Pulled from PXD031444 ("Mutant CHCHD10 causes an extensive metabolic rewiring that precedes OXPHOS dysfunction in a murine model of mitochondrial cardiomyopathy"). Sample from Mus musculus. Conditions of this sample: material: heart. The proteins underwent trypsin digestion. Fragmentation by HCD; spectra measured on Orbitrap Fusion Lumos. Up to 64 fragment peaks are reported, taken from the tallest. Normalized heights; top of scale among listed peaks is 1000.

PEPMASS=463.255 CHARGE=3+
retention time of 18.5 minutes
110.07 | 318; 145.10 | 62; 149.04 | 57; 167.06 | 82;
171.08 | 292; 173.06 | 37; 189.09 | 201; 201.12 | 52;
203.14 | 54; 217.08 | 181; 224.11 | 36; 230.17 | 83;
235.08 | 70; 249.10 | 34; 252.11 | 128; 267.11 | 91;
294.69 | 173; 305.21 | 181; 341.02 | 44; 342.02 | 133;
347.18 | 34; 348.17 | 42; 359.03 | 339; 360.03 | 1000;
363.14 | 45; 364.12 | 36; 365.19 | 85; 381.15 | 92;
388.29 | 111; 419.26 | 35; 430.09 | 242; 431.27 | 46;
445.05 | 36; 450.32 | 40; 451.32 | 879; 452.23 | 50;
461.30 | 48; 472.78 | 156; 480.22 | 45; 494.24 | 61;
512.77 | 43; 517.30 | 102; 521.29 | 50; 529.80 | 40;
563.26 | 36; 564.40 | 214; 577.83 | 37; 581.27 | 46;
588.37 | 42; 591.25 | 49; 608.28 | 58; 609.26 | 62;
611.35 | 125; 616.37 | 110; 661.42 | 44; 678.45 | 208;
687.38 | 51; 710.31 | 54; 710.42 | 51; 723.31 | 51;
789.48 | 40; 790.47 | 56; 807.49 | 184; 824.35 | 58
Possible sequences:
- TDLNHENLK[TMTpro], 0.99
Modified residues: a TMTpro tag on K9
Monoisotopic mass: 1386.7428 Da
Intensity explained: 44%
Protein match: Creatine kinase M-type (Ckm, P07310)
Position in protein: 108-116
Taxon: Mus musculus
Annotated peaks: y(1) 451.32, immonium H 110.07, y(2) 564.40, y(3) 678.45, a(2) 189.09, y(4) 807.49, tag ion 305.21, b(2) 217.08, y(5)++ 472.78, NHE internal 381.15, LNH internal 365.19, LNHE internal 494.24, b(7) 824.35, y(4)-NH3 790.47, b(6) 710.31, y(6)-NH3++ 521.29, b(5) 581.27, NHE-H2O internal 363.14, DLNH internal 480.22, y(3)-NH3 661.42, y(6)++ 529.80, y(4)-H2O 789.48, y(7)-NH3++ 577.83, b(5)-H2O 563.26